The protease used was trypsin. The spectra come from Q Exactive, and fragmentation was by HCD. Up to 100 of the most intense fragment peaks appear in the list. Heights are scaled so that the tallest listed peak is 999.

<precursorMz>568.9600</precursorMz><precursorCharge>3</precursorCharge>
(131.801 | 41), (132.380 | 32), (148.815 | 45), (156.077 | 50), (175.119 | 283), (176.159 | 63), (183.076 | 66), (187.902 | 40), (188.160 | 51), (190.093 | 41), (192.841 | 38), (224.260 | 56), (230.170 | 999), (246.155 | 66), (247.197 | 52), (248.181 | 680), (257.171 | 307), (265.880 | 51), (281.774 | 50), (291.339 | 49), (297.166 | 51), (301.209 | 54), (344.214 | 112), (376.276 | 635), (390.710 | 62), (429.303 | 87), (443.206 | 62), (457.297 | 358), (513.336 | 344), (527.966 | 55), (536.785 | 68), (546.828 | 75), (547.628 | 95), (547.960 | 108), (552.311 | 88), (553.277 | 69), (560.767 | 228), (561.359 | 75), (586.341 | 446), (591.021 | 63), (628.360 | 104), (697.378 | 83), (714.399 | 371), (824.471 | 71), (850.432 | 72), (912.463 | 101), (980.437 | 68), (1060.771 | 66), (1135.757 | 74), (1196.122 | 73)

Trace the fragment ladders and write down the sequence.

The neutral mass of the precursor (m/z 568.9600, 3+) is 1703.858 Da.

Reading the y ions from the C-terminus, with water plus a proton (19.018) as the start:
y1 376.276: +357.258 = K(+229.16)
y2 513.336: +137.060 = H
y3 628.360: +115.024 = D
MH+ - last y ion: 1076.51 = an unassigned stretch

b fragments, read from the N-terminus, starting with one proton (1.007):
b1 344.214: +343.207 = N with the terminal +229.16
b2 457.297: +113.083 = L/I
b3 586.341: +129.044 = E
b4 714.399: +128.058 = Q

From b 714.399, y 628.360 and the neutral mass: 363.11 = an unassigned stretch

Together the steps give (tmt)-NLEQ(363.11 Da)DHK(tmt), with each open stretch written as its mass. L = Leu or Ile.

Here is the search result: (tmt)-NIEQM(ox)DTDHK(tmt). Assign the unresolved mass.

363.11 Da is M(ox)DT, whose residues add up to 363.110.
Whole peptide: calculated 1703.855 Da, measured 1703.858.

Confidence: 0.99
Fragment ions:
376.28 y1
513.34 y2
257.17 y2(2+)
628.36 y3
344.21 b1
457.30 b2
586.34 b3
714.40 b4
697.38 b4-17
912.46 b6-64
429.30 a2
547.63 p-64(3+)
230.17 tag ion
547.96 p-64(3+) isotope